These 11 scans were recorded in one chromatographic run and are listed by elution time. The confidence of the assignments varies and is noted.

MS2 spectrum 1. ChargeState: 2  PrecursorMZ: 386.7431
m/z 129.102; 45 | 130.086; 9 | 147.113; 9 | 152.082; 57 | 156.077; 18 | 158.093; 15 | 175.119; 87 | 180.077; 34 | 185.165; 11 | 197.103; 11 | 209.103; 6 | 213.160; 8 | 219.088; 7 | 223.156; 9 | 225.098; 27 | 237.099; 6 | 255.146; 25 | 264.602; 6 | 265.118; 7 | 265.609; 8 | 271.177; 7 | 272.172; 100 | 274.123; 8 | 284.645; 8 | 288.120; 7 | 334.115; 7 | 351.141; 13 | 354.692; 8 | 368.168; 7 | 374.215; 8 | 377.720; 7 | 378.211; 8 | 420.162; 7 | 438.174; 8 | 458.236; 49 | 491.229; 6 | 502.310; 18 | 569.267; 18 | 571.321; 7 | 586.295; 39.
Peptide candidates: {"AKAKAQR": "80%", "something unlisted": "20%"}
Matched peaks:
175.119  y1
502.310  y4
158.093  y1-NH3
374.215  y3
271.177  b3

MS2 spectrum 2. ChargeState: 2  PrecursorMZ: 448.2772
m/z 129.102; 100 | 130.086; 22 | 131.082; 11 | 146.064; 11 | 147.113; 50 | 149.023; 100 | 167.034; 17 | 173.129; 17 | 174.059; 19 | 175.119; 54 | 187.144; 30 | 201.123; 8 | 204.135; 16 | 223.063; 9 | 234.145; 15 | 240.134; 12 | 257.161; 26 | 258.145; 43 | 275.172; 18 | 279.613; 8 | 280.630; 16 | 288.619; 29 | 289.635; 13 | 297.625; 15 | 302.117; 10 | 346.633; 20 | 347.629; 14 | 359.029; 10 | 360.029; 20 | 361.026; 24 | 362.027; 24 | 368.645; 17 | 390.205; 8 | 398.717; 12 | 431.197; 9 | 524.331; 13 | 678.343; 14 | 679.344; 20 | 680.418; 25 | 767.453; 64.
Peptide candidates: {"KSGVVLHR": "99%"}
PTMs: none | Molecular formula: C39H70N14O10 | Theoretical neutral mass: 894.5399 Da | Bond coverage: 4 of 7 | From protein: Tyrosine-protein kinase Fes/Fps (FES, P07332) | Order not fixed by the main ion series: G3-V4, V5-H7
Matched peaks:
767.453  y7
175.119  y1
680.418  y6
524.331  y4

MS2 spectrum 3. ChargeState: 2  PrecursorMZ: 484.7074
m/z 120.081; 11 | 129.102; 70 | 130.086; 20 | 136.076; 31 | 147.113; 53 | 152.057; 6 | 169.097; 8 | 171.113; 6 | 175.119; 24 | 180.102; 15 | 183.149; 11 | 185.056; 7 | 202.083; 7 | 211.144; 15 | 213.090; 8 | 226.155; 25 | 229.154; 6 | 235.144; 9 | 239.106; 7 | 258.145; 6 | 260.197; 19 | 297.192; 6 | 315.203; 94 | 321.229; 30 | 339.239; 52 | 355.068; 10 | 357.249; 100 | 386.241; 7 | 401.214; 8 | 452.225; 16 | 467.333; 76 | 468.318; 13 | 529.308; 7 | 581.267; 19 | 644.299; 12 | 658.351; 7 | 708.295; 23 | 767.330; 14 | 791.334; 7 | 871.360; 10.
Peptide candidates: {"SNGEEGYGR": "90%"}
PTMs: none | Molecular formula: C38H57N13O17 | Theoretical neutral mass: 967.3995 Da | Bond coverage: 4 of 8 | From protein: Anaphase-promoting complex subunit 5 (ANAPC5, Q9UJX4) | Order not fixed by the main ion series: S1-N2, G3-E4, G6-G8
Matched peaks:
136.076  Imm-Y
175.119  y1
581.267  y5
452.225  y4
767.330  y7
202.083  b2
185.056  b2-NH3

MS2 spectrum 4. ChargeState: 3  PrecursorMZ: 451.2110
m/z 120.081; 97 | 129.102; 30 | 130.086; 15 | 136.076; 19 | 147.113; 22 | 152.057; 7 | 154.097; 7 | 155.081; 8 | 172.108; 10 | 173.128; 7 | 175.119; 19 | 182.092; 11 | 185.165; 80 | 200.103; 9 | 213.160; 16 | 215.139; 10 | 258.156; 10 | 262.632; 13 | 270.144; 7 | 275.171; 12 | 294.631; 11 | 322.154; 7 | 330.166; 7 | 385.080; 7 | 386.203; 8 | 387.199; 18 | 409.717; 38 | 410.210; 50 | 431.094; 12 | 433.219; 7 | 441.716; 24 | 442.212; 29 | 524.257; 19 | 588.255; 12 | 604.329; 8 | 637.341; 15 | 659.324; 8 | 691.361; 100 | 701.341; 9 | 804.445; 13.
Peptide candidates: {"DITEEIMSGGGSR": "90%"}
PTMs: none | Molecular formula: C53H90N16O23S | Theoretical neutral mass: 1350.6085 Da | Bond coverage: 5 of 12 | From protein: Eukaryotic translation initiation factor 4 gamma 3 (EIF4G3, O43432) | Order not fixed by the main ion series: D1-T3, M7-S8, G9-S12
Matched peaks:
175.119  y1
588.255  b5
701.341  b6
330.166  b3
433.219  y5

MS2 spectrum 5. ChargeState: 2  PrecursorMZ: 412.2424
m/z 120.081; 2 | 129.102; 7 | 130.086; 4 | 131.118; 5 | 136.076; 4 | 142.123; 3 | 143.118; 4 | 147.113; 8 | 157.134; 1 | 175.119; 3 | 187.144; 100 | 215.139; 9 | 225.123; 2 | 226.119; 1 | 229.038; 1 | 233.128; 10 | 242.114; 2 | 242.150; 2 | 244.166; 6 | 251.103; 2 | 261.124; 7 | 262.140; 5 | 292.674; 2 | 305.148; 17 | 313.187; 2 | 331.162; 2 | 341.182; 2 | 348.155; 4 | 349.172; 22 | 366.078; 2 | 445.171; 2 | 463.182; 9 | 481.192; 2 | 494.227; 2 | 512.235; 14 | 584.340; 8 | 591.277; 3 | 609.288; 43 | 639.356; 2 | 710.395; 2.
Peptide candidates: {"IADIVHR": "90%"}
PTMs: none | Molecular formula: C36H62N12O10 | Theoretical neutral mass: 822.4712 Da | Bond coverage: 3 of 6 | From protein: FAST kinase domain-containing protein 1, mitochondrial (FASTKD1, Q53R41) | Order not fixed by the main ion series: D3-H6
Matched peaks:
175.119  y1
639.356  y5
710.395  y6
157.134  a2

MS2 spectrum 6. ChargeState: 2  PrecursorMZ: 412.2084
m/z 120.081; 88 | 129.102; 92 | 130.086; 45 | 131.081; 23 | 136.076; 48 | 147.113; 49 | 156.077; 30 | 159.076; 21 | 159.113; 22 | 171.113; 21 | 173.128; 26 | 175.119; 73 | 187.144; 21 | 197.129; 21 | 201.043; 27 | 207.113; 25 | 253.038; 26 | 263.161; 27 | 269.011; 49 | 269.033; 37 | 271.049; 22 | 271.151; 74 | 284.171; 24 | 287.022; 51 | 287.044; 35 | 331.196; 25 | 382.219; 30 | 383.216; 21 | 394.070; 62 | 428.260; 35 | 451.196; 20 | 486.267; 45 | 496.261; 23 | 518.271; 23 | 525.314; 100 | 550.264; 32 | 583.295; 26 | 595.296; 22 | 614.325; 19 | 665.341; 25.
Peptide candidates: {"ASFSFHK": "95%"}
PTMs: none | Molecular formula: C39H54N10O10 | Theoretical neutral mass: 822.4024 Da | Bond coverage: 4 of 6 | From protein: Serine/threonine-protein kinase haspin (HASPIN, Q8TF76) | Order not fixed by the main ion series: A1-S2, S4-F5
Matched peaks:
129.102  y1-H2O
120.081  Imm-F
147.113  y1
130.086  y1-NH3
665.341  y5
284.171  y2
518.271  y4
131.081  a2
159.076  b2

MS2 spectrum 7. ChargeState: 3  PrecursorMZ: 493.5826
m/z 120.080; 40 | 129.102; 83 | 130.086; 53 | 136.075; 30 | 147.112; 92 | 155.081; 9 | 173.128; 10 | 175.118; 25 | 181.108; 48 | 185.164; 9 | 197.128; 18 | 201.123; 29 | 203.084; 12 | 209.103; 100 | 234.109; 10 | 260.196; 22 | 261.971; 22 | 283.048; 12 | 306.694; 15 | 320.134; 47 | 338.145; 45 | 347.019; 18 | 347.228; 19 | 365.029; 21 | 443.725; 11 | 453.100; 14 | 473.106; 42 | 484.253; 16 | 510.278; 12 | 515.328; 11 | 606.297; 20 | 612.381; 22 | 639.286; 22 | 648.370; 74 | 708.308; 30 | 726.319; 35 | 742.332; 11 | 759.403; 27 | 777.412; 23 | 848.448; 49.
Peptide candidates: {"MM(ox)SHLNHPNIIR": "60%", "M(ox)MSHLNHPNIIR": "30%"}
From protein: Mitogen-activated protein kinase kinase kinase 1 (MAP3K1, Q13233)
Matched peaks, assuming the first:
175.118  y1
612.381  y5
306.694  y5^2
515.328  y4
Probably co-isolated: HAEPGFSLK [z=2] - y1 147.112, b2 209.103, y2 260.196, b3 338.145, y3 347.228, b6 639.286, y6 648.370, b7 726.319, y7 777.412, y8 848.448

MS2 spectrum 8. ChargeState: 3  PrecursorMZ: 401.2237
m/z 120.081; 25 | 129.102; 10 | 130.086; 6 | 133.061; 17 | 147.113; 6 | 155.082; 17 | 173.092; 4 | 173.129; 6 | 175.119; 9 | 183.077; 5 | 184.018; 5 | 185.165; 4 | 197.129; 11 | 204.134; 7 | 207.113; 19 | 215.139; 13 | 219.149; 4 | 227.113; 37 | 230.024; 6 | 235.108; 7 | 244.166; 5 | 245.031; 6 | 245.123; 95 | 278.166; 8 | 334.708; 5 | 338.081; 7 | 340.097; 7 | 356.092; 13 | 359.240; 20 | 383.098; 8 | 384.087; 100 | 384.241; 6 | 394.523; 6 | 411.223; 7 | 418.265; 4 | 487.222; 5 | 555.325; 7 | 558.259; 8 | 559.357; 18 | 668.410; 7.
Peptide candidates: {"EASFVLHTIGK": "99%"}
PTMs: none | Molecular formula: C55H88N14O16 | Theoretical neutral mass: 1200.6503 Da | Bond coverage: 6 of 10 | From protein: Ribosomal protein S6 kinase alpha-1 (RPS6KA1, Q15418) | Order not fixed by the main ion series: E1-F4, T8-I9
Matched peaks:
120.081  Imm-F
129.102  y1-H2O
278.166  y5^2
204.134  y2
555.325  y5
668.410  y6
130.086  y1-NH3
384.241  y7^2
147.113  y1
183.077  b2-H2O
334.708  y6^2
418.265  y4
173.092  a2

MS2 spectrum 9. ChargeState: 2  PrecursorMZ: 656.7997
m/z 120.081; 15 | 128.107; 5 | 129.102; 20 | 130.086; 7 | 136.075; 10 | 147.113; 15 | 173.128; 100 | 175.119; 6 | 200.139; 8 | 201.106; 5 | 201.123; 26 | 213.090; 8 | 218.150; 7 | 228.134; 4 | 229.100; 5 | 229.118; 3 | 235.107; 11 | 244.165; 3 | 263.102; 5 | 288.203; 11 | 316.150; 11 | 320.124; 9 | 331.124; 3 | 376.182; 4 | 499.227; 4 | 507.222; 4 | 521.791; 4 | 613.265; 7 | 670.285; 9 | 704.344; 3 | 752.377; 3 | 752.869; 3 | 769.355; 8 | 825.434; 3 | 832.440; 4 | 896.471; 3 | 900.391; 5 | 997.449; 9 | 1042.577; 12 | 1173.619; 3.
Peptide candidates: {"SLDPMVYMNDK": "99%"}
PTMs: none | Molecular formula: C56H89N13O19S2 | Theoretical neutral mass: 1311.5839 Da | Bond coverage: 8 of 10 | From protein: Protein-tyrosine kinase 2-beta (PTK2B, Q14289) | Order not fixed by the main ion series: S1-L2, N9-D10
Matched peaks:
173.128  a2
201.123  b2
129.102  y1-H2O
147.113  y1
316.150  b3
136.075  Imm-Y
997.449  y8
670.285  y5
769.355  y6
130.086  y1-NH3
900.391  y7
201.106  internal-PM-CO
229.100  internal-PM
507.222  y4
499.227  y8^2
376.182  y3
229.118  internal-LD

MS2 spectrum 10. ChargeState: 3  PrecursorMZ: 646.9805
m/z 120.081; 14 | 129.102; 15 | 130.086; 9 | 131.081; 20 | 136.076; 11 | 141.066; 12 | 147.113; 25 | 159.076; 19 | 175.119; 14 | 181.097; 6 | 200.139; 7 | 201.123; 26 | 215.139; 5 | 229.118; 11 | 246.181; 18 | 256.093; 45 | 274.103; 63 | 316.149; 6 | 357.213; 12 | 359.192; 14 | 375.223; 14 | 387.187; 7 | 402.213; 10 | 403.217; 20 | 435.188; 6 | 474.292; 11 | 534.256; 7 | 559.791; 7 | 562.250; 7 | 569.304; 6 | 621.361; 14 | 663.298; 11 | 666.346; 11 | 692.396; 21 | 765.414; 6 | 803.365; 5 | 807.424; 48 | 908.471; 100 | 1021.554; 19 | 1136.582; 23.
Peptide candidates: {"RPSLDSM(ox)ENQVSVDAFK": "90%"}
PTMs: oxidation on M7 | Molecular formula: C81H131N23O30S | Theoretical neutral mass: 1937.9153 Da | Bond coverage: 5 of 16 | From protein: Proto-oncogene tyrosine-protein kinase receptor Ret (RET, P07949) | Order not fixed by the main ion series: R1-D5, S6-M7, E8-Q10, S12-F16
Matched peaks:
147.113  y1
129.102  y1-H2O
120.081  Imm-F
666.346  y6
130.086  y1-NH3
569.304  b5
765.414  y7
803.365  b7
Probably co-isolated: ASDLTDAFVEVK [z=2] - b2 159.076, y2 246.181, b3 274.103, y3 375.223, b4 387.187, y4 474.292, y5 621.361, y6 692.396, y7 807.424, y8 908.471, y9 1021.554, y10 1136.582

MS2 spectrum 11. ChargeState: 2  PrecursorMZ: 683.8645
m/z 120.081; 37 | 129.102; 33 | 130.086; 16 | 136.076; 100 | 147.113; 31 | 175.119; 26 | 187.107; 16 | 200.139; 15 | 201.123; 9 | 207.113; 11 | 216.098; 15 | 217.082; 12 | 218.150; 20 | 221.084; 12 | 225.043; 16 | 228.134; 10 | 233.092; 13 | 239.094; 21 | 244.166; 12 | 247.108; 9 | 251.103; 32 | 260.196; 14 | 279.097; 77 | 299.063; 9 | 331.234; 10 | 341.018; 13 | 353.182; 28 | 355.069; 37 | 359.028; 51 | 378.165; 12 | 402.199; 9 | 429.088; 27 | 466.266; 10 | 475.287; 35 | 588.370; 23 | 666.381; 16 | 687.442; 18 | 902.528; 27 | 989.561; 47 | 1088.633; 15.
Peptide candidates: {"YDVSSQVISQLK": "99%"}
PTMs: none | Molecular formula: C60H99N15O21 | Theoretical neutral mass: 1365.7140 Da | Bond coverage: 8 of 11 | From protein: Phosphatidylinositol 4,5-bisphosphate 3-kinase catalytic subunit gamma isoform (PIK3CG, P48736) | Order not fixed by the main ion series: Y1-D2, S5-Q6, S9-Q10
Matched peaks:
136.076  Imm-Y
279.097  b2
989.561  y9
475.287  y4
129.102  y1-H2O
251.103  a2
147.113  y1
902.528  y8
588.370  y5
687.442  y6
187.107  internal-VS
130.086  y1-NH3
216.098  internal-SQ
200.139  internal-QV-CO
1088.633  y10
260.196  y2
378.165  b3
228.134  internal-QV
201.123  internal-IS
402.199  internal-VSSQ

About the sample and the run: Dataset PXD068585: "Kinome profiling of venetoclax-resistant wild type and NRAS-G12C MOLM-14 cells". Species sampled: Homo sapiens. The sample: strain: MOLM-14; material: cells; genotype: NRAS G12C; extract: multiplexed kinase inhibitor bead enrichment. Protein cleavage by trypsin. Which instrument and fragmentation? Q Exactive HF and HCD.